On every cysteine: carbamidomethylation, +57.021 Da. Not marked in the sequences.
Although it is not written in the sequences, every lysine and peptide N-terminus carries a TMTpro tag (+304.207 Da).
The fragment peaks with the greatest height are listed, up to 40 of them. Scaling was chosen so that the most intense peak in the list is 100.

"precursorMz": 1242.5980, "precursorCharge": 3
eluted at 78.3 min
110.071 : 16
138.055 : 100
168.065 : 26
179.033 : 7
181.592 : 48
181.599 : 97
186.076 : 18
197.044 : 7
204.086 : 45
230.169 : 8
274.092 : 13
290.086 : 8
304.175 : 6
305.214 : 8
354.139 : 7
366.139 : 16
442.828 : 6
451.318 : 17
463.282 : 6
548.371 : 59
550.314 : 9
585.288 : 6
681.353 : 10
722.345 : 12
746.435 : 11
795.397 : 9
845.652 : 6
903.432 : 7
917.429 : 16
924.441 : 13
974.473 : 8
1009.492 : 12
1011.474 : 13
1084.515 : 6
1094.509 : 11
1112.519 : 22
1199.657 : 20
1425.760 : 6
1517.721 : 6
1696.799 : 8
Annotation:
mz,ion
451.318,y1+
548.371,y2+
463.282,b2+
550.314,b3+
681.353,b4+
795.397,b5+
924.441,b6+
1011.474,b7+
1112.519,b8+
1696.799,b14+
917.429,b15++
1009.492,b17++
746.435,y4-H3PO4+
1199.657,y8-H3PO4+
1425.760,y10-H3PO4+
1094.509,b8-H2O+
354.139,internal TDH
585.288,internal PTGITD
110.071,H immonium
305.214,cleaved tag
Best candidate: SASMNESTPTGITDHIAQGPEPNLEES(ph)PK, near certain, 99%
Taxon: Mus musculus
Measured neutral mass: 3724.772 Da
Cleavage: one end was not made by the enzyme
Stretches of unproven order: S1-A2, P9-D14, I16-A17, Q18-S27

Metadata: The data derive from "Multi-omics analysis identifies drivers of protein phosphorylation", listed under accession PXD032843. This sample is of Mus musculus origin. Conditions of this sample: strain: Collaborative Cross strains (mixed in multiplex); material: heart; treatment: fasted 6 hours; extract: Fe-NTA phosphopeptide enrichment; multiplexed samples: male and female mice of 58 Collaborative Cross strains plus pooled reference. Digest: trypsin. Fragmentation by HCD.